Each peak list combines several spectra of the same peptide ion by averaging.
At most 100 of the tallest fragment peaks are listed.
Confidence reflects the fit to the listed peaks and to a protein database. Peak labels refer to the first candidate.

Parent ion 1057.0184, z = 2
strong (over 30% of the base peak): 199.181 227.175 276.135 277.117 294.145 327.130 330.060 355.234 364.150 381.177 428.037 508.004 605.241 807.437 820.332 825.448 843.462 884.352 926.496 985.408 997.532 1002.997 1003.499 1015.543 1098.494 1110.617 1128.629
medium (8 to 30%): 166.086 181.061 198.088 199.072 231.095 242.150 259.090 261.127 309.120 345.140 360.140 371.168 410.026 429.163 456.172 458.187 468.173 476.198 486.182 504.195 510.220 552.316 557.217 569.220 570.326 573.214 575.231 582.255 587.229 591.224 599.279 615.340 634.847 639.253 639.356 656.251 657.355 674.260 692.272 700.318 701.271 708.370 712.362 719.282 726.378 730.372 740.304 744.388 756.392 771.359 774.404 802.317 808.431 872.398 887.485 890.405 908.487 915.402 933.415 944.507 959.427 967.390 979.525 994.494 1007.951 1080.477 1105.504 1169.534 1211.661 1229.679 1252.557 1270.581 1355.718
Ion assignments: y1 at 166.09, a2 at 199.18, b2 at 227.18, int. TE at 231.10, int. IQ at 242.15, int. EE at 259.09, y2-18 at 276.14, y2-17 at 277.12, y2 at 294.15, int. ESQ-18 at 327.13, int. ESQ at 345.14, b3 at 355.23, int. TEE at 360.14, y3-17 at 364.15, y3 at 381.18, y4 at 510.22, b6-18 at 552.32, b6 at 570.33, b7 at 657.36, b8-18 at 726.38, y6 at 740.30, b8 at 744.39, b9-18 at 825.45, b9 at 843.46, b10-18 at 926.50, b10 at 944.51, y9 at 985.41, b11-18 at 997.53, b11 at 1015.54, y10-18 at 1080.48, y10 at 1098.49, b12-18 at 1110.62, b12 at 1128.63, y11 at 1169.53, b13-18 at 1211.66, b13 at 1229.68, y12 at 1270.58, b15-18 at 1355.72
Call: IIQGGTSSVTALTGSTEESQF (very high)
Matched intensity: 49%
Bond coverage: 15 of 20
Protein: Isocitrate lyase (aceA, P0A9G6)
Location: 414-434
Taxon: Escherichia coli
Order taken from the database: G4-T6, G14-S15, T16-E17

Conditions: The biological source of the sample is Escherichia coli. Fragmentation | HCD.